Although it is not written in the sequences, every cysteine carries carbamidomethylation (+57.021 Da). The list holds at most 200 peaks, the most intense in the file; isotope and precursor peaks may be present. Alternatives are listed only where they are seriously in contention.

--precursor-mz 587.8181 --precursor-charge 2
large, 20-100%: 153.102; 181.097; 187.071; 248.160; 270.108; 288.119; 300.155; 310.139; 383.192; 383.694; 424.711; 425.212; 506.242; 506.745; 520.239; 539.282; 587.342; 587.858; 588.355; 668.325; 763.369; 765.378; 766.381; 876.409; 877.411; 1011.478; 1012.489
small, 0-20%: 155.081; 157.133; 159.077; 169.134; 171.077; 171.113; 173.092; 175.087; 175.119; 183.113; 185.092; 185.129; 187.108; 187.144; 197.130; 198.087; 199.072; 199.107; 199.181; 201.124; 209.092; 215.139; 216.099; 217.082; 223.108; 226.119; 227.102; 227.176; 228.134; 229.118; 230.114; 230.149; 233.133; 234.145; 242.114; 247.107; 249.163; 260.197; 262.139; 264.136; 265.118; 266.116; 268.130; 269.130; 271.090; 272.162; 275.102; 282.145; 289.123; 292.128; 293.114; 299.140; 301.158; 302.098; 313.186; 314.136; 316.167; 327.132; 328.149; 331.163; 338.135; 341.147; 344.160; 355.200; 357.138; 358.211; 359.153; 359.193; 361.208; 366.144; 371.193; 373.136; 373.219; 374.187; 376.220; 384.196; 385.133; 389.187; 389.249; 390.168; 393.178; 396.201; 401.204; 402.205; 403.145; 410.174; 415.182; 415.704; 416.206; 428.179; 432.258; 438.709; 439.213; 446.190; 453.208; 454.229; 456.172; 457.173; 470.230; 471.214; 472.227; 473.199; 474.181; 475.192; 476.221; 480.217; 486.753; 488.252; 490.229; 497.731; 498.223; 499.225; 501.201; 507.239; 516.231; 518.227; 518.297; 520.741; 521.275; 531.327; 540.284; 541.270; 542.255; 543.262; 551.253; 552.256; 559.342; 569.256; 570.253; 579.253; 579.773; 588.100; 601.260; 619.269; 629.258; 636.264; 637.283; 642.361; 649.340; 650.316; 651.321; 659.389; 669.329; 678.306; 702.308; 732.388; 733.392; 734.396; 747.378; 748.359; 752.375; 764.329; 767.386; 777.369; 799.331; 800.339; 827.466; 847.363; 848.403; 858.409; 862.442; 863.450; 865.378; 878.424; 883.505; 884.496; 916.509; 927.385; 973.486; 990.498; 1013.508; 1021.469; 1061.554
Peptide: LAQVNMELTR, probability 0.90
Molecular formula: C49H87N15O16S
Theoretical neutral mass: 1173.6176 Da
Precursor error: +3.4 ppm
Share of listed intensity explained: 6%
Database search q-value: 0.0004
Order not fixed by the main ion series: L1-A2, L8-T9
Ion assignments:
157.133,a2
175.119,y1
185.129,b2
313.186,b3
316.167,y5-H2O++
389.249,y3
486.753,y8-H2O++
518.297,y4
649.340,y5
763.369,y6
862.442,y7
863.450,y7 iso1
973.486,y8-NH3
990.498,y8

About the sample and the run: The sample was taken from Nicotiana benthamiana. Sample conditions: material: leaf; treatment: biotin labelling; extract: streptavidin enrichment of biotinylated proteins. Digestion enzyme: trypsin. Run on Q Exactive, fragmented with HCD.